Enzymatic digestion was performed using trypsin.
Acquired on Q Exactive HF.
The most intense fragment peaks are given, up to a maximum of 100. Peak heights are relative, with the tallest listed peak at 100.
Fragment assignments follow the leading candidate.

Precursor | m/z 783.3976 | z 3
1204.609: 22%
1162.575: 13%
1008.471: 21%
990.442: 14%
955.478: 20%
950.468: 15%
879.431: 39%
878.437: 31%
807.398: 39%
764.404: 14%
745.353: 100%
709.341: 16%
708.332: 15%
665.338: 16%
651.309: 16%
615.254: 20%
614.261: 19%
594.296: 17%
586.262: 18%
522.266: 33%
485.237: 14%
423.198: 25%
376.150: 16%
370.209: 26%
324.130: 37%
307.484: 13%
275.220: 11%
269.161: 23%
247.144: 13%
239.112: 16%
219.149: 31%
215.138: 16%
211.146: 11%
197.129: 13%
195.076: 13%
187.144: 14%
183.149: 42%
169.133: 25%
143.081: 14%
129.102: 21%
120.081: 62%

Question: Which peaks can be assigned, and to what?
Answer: y2 (269.161) | b3 (324.130) | y3 (370.209) | internal PYD (376.150) | b4 (423.198) | y4 (485.237) | b5 (522.266) | internal PYDTH (614.261) | b6 (651.309) | b7 (708.332) | y6 (745.353) | b8 (807.398) | b9 (878.437) | y8 (955.478)

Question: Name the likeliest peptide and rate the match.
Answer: EGHVVEGVAAETITPIPYDTHI
Match confidence: very high, 99%

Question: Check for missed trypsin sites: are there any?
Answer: Zero missed sites.

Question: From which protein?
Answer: Putative 60S ribosomal protein L21 (IFM46972_02043, A0A8H3RJM7, Aspergillus udagawae), residues 164 to 185; number of other genes with the same peptide: 3.